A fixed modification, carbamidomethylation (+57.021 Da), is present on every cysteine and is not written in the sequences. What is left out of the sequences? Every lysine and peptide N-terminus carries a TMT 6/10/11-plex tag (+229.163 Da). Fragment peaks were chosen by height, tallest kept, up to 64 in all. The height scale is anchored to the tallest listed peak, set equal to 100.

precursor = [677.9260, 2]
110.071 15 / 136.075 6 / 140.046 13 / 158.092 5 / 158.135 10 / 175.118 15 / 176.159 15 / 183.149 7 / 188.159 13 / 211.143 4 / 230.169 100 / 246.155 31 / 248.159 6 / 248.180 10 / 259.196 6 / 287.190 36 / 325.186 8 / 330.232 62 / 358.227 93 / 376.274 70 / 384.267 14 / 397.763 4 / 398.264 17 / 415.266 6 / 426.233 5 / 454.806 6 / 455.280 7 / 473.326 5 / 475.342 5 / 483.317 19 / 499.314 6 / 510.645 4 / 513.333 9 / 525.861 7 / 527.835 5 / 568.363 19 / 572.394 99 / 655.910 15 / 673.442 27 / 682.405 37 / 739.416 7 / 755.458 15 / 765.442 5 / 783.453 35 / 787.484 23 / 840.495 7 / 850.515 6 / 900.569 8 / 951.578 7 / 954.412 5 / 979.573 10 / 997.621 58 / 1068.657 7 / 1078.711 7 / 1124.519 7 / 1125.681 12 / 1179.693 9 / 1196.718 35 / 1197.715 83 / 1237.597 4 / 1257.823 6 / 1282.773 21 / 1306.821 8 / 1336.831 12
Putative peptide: GAPLNTPVK 0.99
Chemical formula: C56[13C]8H109N13[15N]2O16
Calculated monoisotopic mass: 1353.8386 Da
Explained intensity: 61%
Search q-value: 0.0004
Source protein: Electron transfer flavoprotein-ubiquinone oxidoreductase (NEMVEDRAFT_v1g228390, A7RNA5)
Residues: 124-132
Protein's organism: Nematostella vectensis
Observed mass: 1353.837 Da
Order taken from the database: none
Explained peaks:
| m/z | ion |
|---|---|
| 183.149 | internal PL-CO |
| 211.143 | internal PL |
| 230.169 | whole tag |
| 259.196 | a(1) |
| 287.190 | b(1) |
| 325.186 | internal PLN |
| 330.232 | a(2) |
| 358.227 | b(2) |
| 376.274 | y(1) |
| 426.233 | internal PLNT |
| 455.280 | b(3) |
| 475.342 | y(2) |
| 499.314 | y(7)++ |
| 568.363 | b(4) |
| 572.394 | y(3) |
| 673.442 | y(4) |
| 682.405 | b(5) |
| 755.458 | a(6) |
| 765.442 | b(6)-H2O |
| 783.453 | b(6) |
| 787.484 | y(5) |
| 900.569 | y(6) |
| 951.578 | a(8) |
| 979.573 | b(8) |
| 997.621 | y(7) |
| 1068.657 | y(8) |

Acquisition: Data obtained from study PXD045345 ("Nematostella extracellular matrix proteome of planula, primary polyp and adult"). Species of origin: Nematostella vectensis. Sample details: material: decellularized mesoglea (extracellular matrix). Enzyme: trypsin. Instrument: Q Exactive.